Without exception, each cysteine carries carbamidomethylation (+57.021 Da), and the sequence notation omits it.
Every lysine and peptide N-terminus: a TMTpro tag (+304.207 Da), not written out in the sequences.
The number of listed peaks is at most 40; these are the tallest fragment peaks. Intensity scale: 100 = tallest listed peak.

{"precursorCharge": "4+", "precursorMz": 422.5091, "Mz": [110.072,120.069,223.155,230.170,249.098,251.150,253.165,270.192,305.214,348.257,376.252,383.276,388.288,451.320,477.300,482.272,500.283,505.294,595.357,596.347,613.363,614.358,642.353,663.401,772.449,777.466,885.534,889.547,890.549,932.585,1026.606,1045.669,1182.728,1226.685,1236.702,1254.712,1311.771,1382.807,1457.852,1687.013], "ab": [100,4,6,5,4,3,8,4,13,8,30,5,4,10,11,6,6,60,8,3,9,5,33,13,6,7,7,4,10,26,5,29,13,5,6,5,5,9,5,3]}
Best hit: AEHILRPDK (confident, 99%)
Modified residues: only the fixed ones
Formula: C63[13C]14H129N17[15N]4O20
Calculated mass: 1686.0074 Da
Share of listed intensity explained: 78%
Bond coverage: 6 of 8
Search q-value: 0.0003
From protein: Titin (TTN, A0A9F5I8Y1)
Location: 13019-13027
Taxon: Python bivittatus
Measured neutral mass: 1686.007 Da
Residues whose order the peaks leave open: L5-R6, P7-D8
Fragment assignments: imm H 110.072; int(HI-CO) 223.155; int(HI) 251.150; int(LR) 270.192; intact tag 305.214; a1 348.257; b1 376.252; int(ILR) 383.276; y1 451.320; a2 477.300; int(LRPD) 482.272; b2 505.294; a3 614.358; b3 642.353; y3 663.401; y5 932.585; y6 1045.669; y7 1182.728; b8 1236.702; y8 1311.771; precursor 1687.013

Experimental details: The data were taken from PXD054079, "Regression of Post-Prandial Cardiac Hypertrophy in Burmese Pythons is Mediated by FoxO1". Biological source: Python bivittatus. Conditions of this sample: material: heart ventricle tissue; mixed: pooled feeding timepoints (TMT multiplex). The digestion used trypsin. Instrument | Q Exactive HF-X. Peaks come from MaxQuant's processed lists, in which most multiply charged fragments are given as 1+.